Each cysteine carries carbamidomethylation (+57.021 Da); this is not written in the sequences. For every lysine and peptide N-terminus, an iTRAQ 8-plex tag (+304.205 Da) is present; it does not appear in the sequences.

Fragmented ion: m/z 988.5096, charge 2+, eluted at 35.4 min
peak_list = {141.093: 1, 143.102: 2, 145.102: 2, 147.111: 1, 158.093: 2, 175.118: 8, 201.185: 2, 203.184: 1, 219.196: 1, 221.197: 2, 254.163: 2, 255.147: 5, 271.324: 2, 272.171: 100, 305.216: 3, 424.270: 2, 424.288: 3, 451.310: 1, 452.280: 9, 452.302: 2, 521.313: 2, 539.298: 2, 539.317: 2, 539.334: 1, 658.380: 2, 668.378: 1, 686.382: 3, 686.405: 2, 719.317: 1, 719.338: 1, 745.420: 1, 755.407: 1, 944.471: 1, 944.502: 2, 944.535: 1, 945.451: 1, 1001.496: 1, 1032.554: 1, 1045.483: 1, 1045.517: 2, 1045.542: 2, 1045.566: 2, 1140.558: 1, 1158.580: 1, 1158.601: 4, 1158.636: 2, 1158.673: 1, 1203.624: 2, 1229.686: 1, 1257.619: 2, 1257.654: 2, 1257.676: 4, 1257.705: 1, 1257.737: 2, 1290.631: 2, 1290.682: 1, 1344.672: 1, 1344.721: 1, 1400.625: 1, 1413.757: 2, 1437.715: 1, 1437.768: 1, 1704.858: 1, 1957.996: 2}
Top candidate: FSFSGNTLVSSSADPR, near certain
Elemental formula: C79[13C]7H134N23[15N]O29 | Calculated monoisotopic mass: 1974.9954 Da | Mass error: +4.7 ppm | Backbone bonds with an ion: 10 of 15 | Precursor neutral mass: 1975.005 Da | Stretches of unproven order: S4-N6, S11-D14
Fragment ions: 158.093 [y1-NH3], 175.118 [y1], 254.163 [y2-H2O], 255.147 [y2-NH3], 272.171 [y2], 424.288 [a1], 452.280 [b1], 521.313 [b2-H2O], 539.317 [b2], 658.380 [a3], 668.378 [b3-H2O], 686.382 [b3], 719.338 [y7], 755.407 [b4-H2O], 944.471 [b6], 1045.517 [b7], 1158.601 [b8], 1229.686 [a9], 1257.676 [b9], 1290.631 [y13], 1344.721 [b10], 1413.757 [b11-H2O], 1437.715 [y14], 1704.858 [b14]

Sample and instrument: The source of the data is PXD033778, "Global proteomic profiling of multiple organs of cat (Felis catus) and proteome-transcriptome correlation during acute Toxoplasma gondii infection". Species of origin: Felis catus. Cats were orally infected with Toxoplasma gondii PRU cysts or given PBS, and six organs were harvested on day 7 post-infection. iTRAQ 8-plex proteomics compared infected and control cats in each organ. Sample details: time: 7 days post-infection. Digestion: trypsin. Acquisition instrument: TripleTOF 5600.